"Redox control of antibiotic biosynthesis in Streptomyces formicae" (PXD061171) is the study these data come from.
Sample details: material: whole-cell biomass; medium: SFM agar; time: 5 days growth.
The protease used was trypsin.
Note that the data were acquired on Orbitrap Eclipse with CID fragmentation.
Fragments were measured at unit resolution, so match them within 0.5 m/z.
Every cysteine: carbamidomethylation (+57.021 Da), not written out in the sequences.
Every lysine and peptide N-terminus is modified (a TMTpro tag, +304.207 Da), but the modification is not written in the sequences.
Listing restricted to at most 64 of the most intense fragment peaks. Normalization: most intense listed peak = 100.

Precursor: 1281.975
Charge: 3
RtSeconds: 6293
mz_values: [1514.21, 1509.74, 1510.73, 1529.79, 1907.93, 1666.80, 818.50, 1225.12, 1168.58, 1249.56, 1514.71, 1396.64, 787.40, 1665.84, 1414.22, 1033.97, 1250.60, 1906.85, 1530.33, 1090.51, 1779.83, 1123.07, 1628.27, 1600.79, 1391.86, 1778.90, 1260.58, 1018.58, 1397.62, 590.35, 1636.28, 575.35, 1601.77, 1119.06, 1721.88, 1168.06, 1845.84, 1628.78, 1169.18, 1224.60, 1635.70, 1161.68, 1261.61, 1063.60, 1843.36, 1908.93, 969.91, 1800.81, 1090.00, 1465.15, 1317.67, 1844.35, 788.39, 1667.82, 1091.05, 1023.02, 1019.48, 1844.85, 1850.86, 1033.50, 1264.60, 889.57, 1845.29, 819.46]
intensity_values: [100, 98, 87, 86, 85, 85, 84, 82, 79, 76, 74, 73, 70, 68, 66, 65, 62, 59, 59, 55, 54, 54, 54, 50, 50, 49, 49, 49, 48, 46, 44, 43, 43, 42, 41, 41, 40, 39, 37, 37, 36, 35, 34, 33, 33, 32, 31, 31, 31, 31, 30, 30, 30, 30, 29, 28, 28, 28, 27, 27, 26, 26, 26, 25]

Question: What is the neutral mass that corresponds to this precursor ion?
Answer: Subtract 1.00728 from the m/z and multiply the result by 3: 3842.903 Da.

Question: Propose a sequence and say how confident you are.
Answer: VADLDAEGGGAGPADTVHGALGVLFGEFEPDEIASR
Match confidence: 99%

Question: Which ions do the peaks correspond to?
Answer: y5 = 575.35; b3 = 590.35; y7 = 787.40; y7 isotope = 788.39; b5 = 818.50; b5 isotope = 819.46; b6 = 889.57; b18++ = 969.91; b7 = 1018.58; b7 isotope = 1019.48; b20++ = 1033.97; y9 = 1063.60; b21++ = 1090.51; b22++ = 1119.06; y21++ = 1123.07; b23++ = 1168.58; b24++ = 1225.12; y11 = 1249.56; y11 isotope = 1250.60; b11 = 1260.58; b11 isotope = 1261.61; y24++ = 1264.60; b12 = 1317.67; y12 = 1396.64; y12 isotope = 1397.62; b28++ = 1465.15; y13 = 1509.74; y13 isotope = 1510.73; y31++ = 1514.21; b15 = 1600.79; b15 isotope = 1601.77; y33++ = 1628.27; b31++ = 1635.70; y15 = 1665.84; y15 isotope = 1666.80; y16 = 1778.90; y16 isotope = 1779.83; b17 = 1800.81; y18 = 1906.85; y18 isotope = 1907.93